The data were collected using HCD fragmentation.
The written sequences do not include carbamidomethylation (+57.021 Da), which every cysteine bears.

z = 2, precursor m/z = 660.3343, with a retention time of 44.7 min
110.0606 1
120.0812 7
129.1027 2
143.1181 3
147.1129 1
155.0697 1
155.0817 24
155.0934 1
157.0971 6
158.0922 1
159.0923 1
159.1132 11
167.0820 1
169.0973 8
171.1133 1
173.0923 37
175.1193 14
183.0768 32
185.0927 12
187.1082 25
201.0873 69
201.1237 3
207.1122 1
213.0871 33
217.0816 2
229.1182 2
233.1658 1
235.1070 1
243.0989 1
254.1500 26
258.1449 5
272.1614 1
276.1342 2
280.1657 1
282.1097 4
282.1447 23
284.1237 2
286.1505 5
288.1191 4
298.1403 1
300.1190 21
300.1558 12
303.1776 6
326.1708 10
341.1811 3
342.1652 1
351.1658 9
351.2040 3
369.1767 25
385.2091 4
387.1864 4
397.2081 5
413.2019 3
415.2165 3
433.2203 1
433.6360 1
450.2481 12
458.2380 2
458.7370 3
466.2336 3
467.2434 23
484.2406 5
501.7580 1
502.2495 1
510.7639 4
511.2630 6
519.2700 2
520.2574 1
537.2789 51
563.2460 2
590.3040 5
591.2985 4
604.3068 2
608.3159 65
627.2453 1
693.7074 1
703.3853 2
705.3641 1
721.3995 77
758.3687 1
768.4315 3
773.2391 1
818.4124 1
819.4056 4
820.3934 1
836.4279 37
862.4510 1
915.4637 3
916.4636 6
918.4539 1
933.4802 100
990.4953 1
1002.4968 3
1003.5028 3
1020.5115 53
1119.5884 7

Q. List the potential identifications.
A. {"EAVSPDLASFQR": "secure, 99%"}

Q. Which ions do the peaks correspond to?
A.
- y8, 933.4802
- y6, 721.3995
- b2, 201.0873
- y5, 608.3159
- y9, 1020.5115
- y4, 537.2789
- a2, 173.0923
- y7, 836.4279
- PD internal, 213.0871
- b2-18, 183.0768
- VS internal, 187.1082
- b4-18, 369.1767
- y8^2+, 467.2434
- b3-18, 282.1447
- SPD internal, 300.1190
- y1, 175.1193
- SP internal, 185.0927
- b3, 300.1558
- y3, 450.2481
- VS-28 internal, 159.1132
- PDL internal, 326.1708
- VS-18 internal, 169.0973
- immonium F, 120.0812
- y10, 1119.5884
- y2, 303.1776
- SP-28 internal, 157.0971
- b5, 484.2406
- PDLA internal, 397.2081
- AVS internal, 258.1449
- y2-17, 286.1505
- y5-18, 590.3040
- b4, 387.1864
- y7-17, 819.4056
- SPD-18 internal, 282.1097
- y9^2+, 510.7639
- y8-18, 915.4637
- SPDL internal, 413.2019
- b5-18, 466.2336
- AV-28 internal, 143.1181
- y9-18 13C, 1003.5028
- DL-28 internal, 201.1237
- y9-18, 1002.4968
- y6-18, 703.3853
- y4-18, 519.2700
- y8-18^2+, 458.2380
- FQ internal, 276.1342
- DL internal, 229.1182
- y4-17, 520.2574
- SP-18 internal, 167.0820
- y3-17, 433.2203
- y9-18^2+, 501.7580
- y1-17, 158.0922
- SF-28 internal, 207.1122
- a3, 272.1614
- y7-18, 818.4124
- y9-17^2+, 502.2495
- SF internal, 235.1070
- AV internal, 171.1133